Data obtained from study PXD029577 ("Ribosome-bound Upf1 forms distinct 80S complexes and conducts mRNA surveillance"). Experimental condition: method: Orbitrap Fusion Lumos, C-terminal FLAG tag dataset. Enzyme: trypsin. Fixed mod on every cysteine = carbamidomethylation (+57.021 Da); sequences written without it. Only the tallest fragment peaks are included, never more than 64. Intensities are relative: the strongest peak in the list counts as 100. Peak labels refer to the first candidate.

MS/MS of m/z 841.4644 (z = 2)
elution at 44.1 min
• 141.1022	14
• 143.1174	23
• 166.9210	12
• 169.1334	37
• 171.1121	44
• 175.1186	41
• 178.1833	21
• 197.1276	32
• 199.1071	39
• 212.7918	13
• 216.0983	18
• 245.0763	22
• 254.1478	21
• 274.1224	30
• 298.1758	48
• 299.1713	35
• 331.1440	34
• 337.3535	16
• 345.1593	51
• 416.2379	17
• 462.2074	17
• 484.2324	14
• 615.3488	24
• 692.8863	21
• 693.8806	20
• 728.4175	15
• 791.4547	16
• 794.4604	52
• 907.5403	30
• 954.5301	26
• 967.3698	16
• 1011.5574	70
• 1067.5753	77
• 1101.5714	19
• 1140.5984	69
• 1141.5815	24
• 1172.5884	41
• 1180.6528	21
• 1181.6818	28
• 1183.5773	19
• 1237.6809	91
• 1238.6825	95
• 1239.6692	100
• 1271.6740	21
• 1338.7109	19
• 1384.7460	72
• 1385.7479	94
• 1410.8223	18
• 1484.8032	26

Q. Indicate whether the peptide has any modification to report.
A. No, none.

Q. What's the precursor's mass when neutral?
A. The neutral mass is 1680.914 Da, from (m/z − 1.00728) × 2.

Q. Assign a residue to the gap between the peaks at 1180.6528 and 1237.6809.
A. They sit 57.0281 apart, and that matches glycine (G) (residue mass 57.0215).

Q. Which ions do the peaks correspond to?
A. 171.1121 a2, 175.1186 y1, 199.1071 b2, 298.1758 b3, 331.1440 int. GIC, 615.3488 b6, 794.4604 y7, 907.5403 y8, 1067.5753 y9, 1180.6528 y10, 1237.6809 y11, 1238.6825 y11 iso1, 1384.7460 y12, 1385.7479 y12 iso1

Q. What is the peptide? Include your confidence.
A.
  TPVFGICLGHQLIAR | 99%

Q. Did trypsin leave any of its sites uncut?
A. No site was missed.

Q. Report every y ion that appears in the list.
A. y1, y7, y8, y9, y10, y11 and y12.